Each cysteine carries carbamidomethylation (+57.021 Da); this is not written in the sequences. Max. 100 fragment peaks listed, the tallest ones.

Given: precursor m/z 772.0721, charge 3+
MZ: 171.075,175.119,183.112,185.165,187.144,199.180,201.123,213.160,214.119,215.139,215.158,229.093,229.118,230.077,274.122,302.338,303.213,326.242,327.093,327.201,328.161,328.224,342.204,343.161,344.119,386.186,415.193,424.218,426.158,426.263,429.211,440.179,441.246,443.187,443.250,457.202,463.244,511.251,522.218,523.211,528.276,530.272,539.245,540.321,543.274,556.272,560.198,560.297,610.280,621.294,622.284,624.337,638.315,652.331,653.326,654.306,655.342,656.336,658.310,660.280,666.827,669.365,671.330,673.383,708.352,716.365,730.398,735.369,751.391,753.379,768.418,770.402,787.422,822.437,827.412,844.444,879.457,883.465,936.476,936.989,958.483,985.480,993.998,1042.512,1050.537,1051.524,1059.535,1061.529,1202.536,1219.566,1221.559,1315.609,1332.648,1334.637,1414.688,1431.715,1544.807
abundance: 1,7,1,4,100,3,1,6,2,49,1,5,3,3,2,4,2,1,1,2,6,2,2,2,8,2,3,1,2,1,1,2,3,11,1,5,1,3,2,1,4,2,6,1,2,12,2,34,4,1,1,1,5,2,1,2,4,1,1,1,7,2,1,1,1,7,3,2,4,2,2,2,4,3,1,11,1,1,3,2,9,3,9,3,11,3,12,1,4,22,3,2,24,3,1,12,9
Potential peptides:
- TLIDNNVLVICTNGGGIPCKR (confidence 0.99)
PTMs: only the fixed ones | Elemental formula: C97H168N30O31S2 | Theoretical neutral mass: 2313.1933 Da | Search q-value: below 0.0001 | Source protein: Carbamate kinase (QR46_2054, A0A132NV88) | Protein's organism: Giardia duodenalis | Precursor neutral mass: 2313.194 Da
Labelled peaks: 175.119 (y1) | 185.165 (VL-28 internal) | 187.144 (a2) | 201.123 (ID-28 internal) | 213.160 (VL internal) | 214.119 (NV internal) | 215.139 (b2) | 229.093 (NN internal) | 229.118 (ID internal) | 230.077 (DN internal) | 274.122 (IC internal) | 303.213 (y2) | 326.242 (LVI internal) | 327.201 (NVL internal) | 328.161 (NNV internal) | 328.224 (b3) | 342.204 (LID internal) | 343.161 (IDN internal) | 344.119 (DNN internal) | 386.186 (PCK internal) | 441.246 (NNVL internal) | 443.187 (DNNV internal) | 443.250 (b4) | 457.202 (IDNN internal) | 463.244 (y3) | 530.272 (y10^2) | 543.274 (y4-17) | 560.297 (y4) | 610.280 (y11^2) | 653.326 (b6-18) | 654.306 (b6-17) | 658.310 (y12-17^2) | 666.827 (y12^2) | 671.330 (b6) | 673.383 (y5) | 716.365 (y13^2) | 730.398 (y6) | 753.379 (b7-17) | 770.402 (b7) | 787.422 (y7) | 822.437 (y15^2) | 827.412 (y8-17) | 844.444 (y8) | 879.457 (y16^2) | 936.476 (y17^2) | 958.483 (y9) | 985.480 (y18-17^2) | 993.998 (y18^2) | 1042.512 (y10-17) | 1050.537 (y19^2) | 1059.535 (y10) | 1061.529 (b20-18^2) | 1202.536 (y11-17) | 1219.566 (y11) | 1315.609 (y12-17) | 1332.648 (y12) | 1414.688 (y13-17) | 1431.715 (y13) | 1544.807 (y14)

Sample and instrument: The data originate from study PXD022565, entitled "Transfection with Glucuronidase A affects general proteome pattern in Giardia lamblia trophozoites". Sample origin: Giardia duodenalis assemblage B. The sample: strain: WBC6; material: trophozoites; genotype: wild type (untransfected); medium: modified TYI-S-33. Proteins were digested with trypsin. Fragmentation by HCD; spectra measured on Q Exactive HF.